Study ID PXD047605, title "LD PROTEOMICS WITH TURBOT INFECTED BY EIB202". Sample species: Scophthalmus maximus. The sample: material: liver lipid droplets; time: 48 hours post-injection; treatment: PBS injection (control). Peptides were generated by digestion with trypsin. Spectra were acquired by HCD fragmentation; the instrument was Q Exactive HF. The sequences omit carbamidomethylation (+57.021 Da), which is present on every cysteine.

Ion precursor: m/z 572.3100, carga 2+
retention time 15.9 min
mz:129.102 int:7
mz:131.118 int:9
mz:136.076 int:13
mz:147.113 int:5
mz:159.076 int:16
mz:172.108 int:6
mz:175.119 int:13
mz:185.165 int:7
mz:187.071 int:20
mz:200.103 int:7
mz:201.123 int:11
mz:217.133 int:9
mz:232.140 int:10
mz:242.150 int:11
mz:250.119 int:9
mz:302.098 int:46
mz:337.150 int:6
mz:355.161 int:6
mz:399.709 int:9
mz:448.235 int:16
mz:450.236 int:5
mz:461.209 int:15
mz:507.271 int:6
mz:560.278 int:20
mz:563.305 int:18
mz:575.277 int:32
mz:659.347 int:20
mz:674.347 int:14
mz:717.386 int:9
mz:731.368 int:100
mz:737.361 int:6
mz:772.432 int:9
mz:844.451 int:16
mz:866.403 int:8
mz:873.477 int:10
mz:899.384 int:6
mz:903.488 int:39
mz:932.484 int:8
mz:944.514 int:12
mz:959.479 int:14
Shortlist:
* QAATLVVGGDGR (confidence 99%)
Molecular formula: C47H82N16O17 | Precursor mass error: +0.9 ppm | Explained intensity: 24% | Bonds covered: 8 of 11 | Measured neutral mass: 1142.605 Da | Residues whose order the peaks leave open: Q1-A2, G8-D10
Fragment ions:
172.108  a2
175.119  y1
200.103  b2
232.140  y2
355.161  b4-NH3
461.209  y5
560.278  y6
563.305  precursor-H2O^2
659.347  y7
772.432  y8
873.477  y9
944.514  y10
Likely co-fragmented peptide: DADIGVAEAER (2+, m/z 573.27): b2 187.071, b3 302.098, y5 575.277, y6 674.347, y7 731.368, y8 844.451, y9 959.479